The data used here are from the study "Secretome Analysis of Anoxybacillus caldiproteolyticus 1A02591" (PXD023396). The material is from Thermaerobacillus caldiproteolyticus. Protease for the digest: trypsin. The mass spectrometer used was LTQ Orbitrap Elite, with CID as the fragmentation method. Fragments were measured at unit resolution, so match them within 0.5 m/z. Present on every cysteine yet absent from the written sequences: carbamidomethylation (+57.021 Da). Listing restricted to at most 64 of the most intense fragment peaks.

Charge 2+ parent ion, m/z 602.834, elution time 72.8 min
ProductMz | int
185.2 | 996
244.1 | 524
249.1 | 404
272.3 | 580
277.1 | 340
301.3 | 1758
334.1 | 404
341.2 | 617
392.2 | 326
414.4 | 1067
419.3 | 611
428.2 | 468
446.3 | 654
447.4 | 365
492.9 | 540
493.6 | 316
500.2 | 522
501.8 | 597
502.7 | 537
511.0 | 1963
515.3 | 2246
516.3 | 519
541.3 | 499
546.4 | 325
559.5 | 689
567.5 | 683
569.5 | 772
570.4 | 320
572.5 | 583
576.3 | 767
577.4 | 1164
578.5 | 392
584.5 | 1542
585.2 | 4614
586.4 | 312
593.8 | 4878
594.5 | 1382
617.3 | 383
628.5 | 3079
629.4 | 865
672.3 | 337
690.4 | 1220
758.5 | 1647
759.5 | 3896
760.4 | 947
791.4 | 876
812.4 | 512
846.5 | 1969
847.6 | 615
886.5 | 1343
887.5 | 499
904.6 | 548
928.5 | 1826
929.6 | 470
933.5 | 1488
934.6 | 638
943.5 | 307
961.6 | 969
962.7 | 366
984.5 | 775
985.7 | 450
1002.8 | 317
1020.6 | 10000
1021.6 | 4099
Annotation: 301.3 (y(3) +GPK) | 414.4 (y(4) +I) | 515.3 (y(5) +T) | 628.5 (y(6) +I) | 759.5 (y(7) +M) | 846.5 (y(8) +S) | 933.5 (y(9) +S) | 1020.6 (y(10) +S) | 511.0 (y(10)++) | 567.5 (y(11)++ +I) | 185.2 (b(2) +AI) | 272.3 (b(3) +S) | 446.3 (b(5) +SS) | 577.4 (b(6) +M) | 690.4 (b(7) +I) | 791.4 (b(8) +T) | 904.6 (b(9) +I) | 961.6 (b(10) +G) | 341.2 (b(4)-H2O) | 428.2 (b(5)-H2O) | 672.3 (b(7)-H2O) | 886.5 (b(9)-H2O) | 943.5 (b(10)-H2O) | 593.8 (precursor-H2O++) | 516.3 (y(5) 13C) | 578.5 (b(6) 13C) | 629.4 (y(6) 13C) | 760.4 (y(7) 13C) | 847.6 (y(8) 13C) | 887.5 (b(9)-H2O 13C) | 934.6 (y(9) 13C) | 962.7 (b(10) 13C) | 1021.6 (y(10) 13C)
Call: AISSSMITIGPK
Confidence: secure, 99%
Also possible: none
Elemental formula: C52H93N13O17S | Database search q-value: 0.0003 | Protein match: Uncharacterized protein YpuA (DUF1002 family) (HNR31_000063, A0A7W0BYD4) | Location: 83-94 | Protein's organism: Thermaerobacillus caldiproteolyticus